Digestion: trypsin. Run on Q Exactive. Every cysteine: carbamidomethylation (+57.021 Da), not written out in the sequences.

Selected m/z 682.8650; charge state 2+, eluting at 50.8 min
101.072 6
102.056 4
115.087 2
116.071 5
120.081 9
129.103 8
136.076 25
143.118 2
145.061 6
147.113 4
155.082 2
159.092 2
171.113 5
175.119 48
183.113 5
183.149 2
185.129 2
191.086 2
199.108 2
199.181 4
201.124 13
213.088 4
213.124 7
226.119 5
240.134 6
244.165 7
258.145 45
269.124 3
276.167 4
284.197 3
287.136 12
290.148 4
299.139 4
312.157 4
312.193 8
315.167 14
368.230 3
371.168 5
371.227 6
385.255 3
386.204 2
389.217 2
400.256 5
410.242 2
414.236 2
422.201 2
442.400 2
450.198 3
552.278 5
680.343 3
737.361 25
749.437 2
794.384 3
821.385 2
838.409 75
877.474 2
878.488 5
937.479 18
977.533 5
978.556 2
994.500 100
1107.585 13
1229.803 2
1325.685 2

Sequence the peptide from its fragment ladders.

The precursor m/z of 682.8650 at charge 2+ translates to a neutral mass of 1363.715 Da.

y series, reading in from the C-terminus, initial value water plus a proton (19.018):
y1 175.119: +156.101 = R
y2 290.148: +115.029 = D
y3 389.217: +99.069 = V
y4 552.278: +163.061 = Y
y5 680.343: +128.065 = Q
y6 737.361: +57.018 = G
y7 838.409: +101.048 = T
y8 937.479: +99.070 = V
y9 994.500: +57.021 = G
y10 1107.585: +113.085 = L/I
Final y -> MH+: 257.14 = possibly E + K, or R + T

From the N-terminus, the b series, with one proton (1.007) as its origin:
b2 145.061: +144.054 = possibly G + S
b3 258.145: +113.084 = L/I
b4 371.227: +113.082 = L/I

That gives <gap 144.054>LLGVTGQYVDR; these steps do not settle the rest. Read L as L or I.

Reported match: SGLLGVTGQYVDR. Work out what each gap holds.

- SG: calculated 144.053, observed 144.054
Total: 1363.710 Da calculated, 1363.715 Da from the precursor.

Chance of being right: 0.99
Peak labels: 101.072 is imm. Q | 136.076 is imm. Y | 143.118 is int. GL-CO | 145.061 is b2 | 171.113 is int. GL | 175.119 is y1 | 183.113 is int. VT-H2O | 201.124 is int. VT | 240.134 is b3-H2O | 258.145 is b3 | 269.124 is int. TGQ-H2O | 284.197 is int. GLL | 287.136 is int. TGQ | 290.148 is y2 | 315.167 is int. GVTG | 371.227 is b4 | 386.204 is int. VTGQ | 389.217 is y3 | 410.242 is b5-H2O | 450.198 is int. TGQY | 552.278 is y4 | 680.343 is y5 | 737.361 is y6 | 821.385 is y7-NH3 | 838.409 is y7 | 937.479 is y8 | 994.500 is y9 | 1107.585 is y10